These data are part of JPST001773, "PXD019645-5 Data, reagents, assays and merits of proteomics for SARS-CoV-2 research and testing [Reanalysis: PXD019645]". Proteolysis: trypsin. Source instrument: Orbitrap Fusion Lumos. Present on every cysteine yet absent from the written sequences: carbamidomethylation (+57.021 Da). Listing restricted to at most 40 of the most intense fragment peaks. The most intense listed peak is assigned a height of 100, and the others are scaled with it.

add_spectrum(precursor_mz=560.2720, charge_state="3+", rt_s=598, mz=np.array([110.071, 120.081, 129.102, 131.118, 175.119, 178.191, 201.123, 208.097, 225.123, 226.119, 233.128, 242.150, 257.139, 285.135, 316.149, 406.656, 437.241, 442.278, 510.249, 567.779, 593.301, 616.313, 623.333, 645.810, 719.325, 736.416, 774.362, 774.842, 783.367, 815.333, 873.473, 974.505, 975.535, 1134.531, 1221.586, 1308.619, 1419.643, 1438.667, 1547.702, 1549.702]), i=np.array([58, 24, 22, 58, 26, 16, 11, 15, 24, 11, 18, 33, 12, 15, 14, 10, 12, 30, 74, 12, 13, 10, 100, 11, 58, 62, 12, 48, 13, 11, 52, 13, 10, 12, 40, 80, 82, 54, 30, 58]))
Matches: {"LQESSCTHLLGFMR": 0.99}
PTMs: only the fixed ones; Molecular formula: C71H115N21O22S2; Calculated monoisotopic mass: 1677.7967 Da; Cleavages seen: 10 of 13; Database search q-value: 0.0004; Precursor neutral mass: 1677.794 Da
Fragment annotation: y1 (175.119) | y4 (510.249) | y5 (623.333) | y6 (736.416) | y7 (873.473) | y7++ (437.241) | y9++ (567.779) | y10 (1221.586) | y11 (1308.619) | y13++ (783.367) | b2 (242.150) | y11-H2O++ (645.810) | y12-H2O (1419.643) | y13-H2O (1547.702) | y13-H2O++ (774.362) | y13-NH3++ (774.842) | b2-NH3 (225.123) | Imm-H (110.071) | Imm-F (120.081)